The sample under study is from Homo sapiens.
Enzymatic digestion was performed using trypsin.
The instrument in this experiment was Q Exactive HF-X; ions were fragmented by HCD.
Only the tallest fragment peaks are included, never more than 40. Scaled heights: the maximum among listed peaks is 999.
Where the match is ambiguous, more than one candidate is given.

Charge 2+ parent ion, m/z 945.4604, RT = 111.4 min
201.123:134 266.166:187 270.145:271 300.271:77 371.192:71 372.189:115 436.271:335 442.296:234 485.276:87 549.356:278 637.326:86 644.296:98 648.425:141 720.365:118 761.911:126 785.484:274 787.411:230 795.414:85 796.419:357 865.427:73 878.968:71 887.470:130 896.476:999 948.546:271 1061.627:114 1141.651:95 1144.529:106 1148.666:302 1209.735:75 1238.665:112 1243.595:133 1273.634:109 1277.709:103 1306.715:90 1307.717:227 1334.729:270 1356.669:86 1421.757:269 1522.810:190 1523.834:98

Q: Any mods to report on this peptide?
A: Yes. To report: phosphorylation on S3 and a SILAC label on K17.

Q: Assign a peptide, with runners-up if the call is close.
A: SLS[Phospho]TSGESLYHVLGLDK[Label:2H(4)]
Posterior probability: 98%

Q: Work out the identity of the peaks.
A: precursor-H3PO4^2+ = 896.476, y15-H3PO4^2+ = 796.419, y4 = 436.271, y10 = 1148.666, y5 = 549.356, y7 = 785.484, y8 = 948.546, b3-H3PO4 = 270.145, y12 = 1334.729, y13 = 1421.757, y14 = 1522.810, y2 = 266.166, y6 = 648.425, b2 = 201.123, b12-H3PO4 = 1243.595, y14^2+ = 761.911, y9 = 1061.627, b11-H3PO4 = 1144.529, y11 = 1277.709, b7-H3PO4 = 644.296, b13-H3PO4 = 1356.669, b4-H3PO4 = 371.192

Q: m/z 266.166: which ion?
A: At m/z 266.166: y2, corresponding to the last 2 residues (DK), charge 1+.